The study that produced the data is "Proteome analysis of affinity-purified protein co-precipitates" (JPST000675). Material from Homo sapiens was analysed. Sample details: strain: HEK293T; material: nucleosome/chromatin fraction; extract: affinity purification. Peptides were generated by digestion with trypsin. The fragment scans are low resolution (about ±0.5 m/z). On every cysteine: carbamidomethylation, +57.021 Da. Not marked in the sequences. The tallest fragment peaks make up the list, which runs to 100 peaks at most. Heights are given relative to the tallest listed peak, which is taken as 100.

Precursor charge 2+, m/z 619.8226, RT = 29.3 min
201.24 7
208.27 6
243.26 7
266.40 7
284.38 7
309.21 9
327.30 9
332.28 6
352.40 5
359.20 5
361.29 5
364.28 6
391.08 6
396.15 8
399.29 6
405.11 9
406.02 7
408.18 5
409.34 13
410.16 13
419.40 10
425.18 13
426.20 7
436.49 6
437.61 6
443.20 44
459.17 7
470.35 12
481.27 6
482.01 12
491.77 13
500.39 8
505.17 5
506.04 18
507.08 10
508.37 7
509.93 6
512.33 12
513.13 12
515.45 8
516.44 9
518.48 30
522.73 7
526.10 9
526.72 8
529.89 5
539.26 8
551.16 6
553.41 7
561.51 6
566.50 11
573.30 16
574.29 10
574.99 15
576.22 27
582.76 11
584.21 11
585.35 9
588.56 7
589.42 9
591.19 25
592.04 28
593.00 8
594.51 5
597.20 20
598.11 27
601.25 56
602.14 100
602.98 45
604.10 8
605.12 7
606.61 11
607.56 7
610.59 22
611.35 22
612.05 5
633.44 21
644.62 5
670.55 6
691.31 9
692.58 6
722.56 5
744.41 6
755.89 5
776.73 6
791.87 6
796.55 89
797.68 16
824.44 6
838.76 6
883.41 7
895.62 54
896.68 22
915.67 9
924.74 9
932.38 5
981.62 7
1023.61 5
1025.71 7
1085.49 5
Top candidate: TNKVYDITER, 0.99
PTMs: none
Elemental formula: C53H87N15O19
Theoretical neutral mass: 1237.6303 Da
Matched intensity: 21%
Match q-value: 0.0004
Organism: Homo sapiens
Precursor neutral mass: 1237.631 Da
Order not fixed by the main ion series: T1-N2, I7-R10
What each peak is: b3-NH3 (327.30), y4-H2O (500.39), y4 (518.48), b5-NH3 (589.42), b5 (606.61), y5 (633.44), y6 (796.55), y6 iso1 (797.68), y7 (895.62), y7 iso1 (896.68), y8 (1023.61)